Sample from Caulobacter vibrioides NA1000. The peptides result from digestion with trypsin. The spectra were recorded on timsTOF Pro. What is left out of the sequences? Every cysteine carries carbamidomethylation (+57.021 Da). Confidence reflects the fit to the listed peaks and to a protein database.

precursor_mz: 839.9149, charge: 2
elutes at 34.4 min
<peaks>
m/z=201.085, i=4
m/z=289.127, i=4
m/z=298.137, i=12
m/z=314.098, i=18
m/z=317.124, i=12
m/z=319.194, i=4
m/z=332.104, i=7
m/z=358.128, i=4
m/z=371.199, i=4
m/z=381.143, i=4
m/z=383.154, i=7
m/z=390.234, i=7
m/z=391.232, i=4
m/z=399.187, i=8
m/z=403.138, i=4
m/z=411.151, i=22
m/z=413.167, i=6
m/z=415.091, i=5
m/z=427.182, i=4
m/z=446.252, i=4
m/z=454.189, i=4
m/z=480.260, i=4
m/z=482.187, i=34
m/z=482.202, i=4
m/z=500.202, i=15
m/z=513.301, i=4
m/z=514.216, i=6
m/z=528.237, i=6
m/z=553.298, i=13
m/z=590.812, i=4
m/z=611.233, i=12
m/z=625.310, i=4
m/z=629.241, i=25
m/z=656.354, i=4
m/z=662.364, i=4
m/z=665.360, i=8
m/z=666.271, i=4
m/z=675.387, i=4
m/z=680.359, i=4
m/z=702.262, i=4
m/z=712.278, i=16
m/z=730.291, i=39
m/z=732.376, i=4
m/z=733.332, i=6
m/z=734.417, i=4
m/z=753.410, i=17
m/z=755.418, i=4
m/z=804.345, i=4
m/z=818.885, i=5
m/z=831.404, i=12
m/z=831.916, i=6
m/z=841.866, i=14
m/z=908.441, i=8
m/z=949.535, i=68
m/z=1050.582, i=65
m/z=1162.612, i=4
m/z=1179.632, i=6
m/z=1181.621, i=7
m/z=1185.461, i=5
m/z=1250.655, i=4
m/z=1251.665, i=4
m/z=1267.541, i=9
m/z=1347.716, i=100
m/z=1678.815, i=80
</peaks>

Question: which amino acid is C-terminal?
Lysine (K).

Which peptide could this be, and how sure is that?
ESDPAETPVSLYAATK, probability 99%

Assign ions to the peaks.
319.194 y3
390.234 y4
553.298 y5
753.410 y7
949.535 y9
1050.582 y10
1179.632 y11
1250.655 y12
1347.716 y13
332.104 b3
500.202 b5
629.241 b6
730.291 b7
1162.612 y11-NH3
665.360 y13-H2O^2+
314.098 b3-H2O
411.151 b4-H2O
482.187 b5-H2O
611.233 b6-H2O
712.278 b7-H2O
831.404 parent-NH3^2+
1678.815 parent
201.085 internal-AE
298.137 internal-PAE
399.187 internal-PAET
413.167 internal-DPAE
1251.665 y12 iso1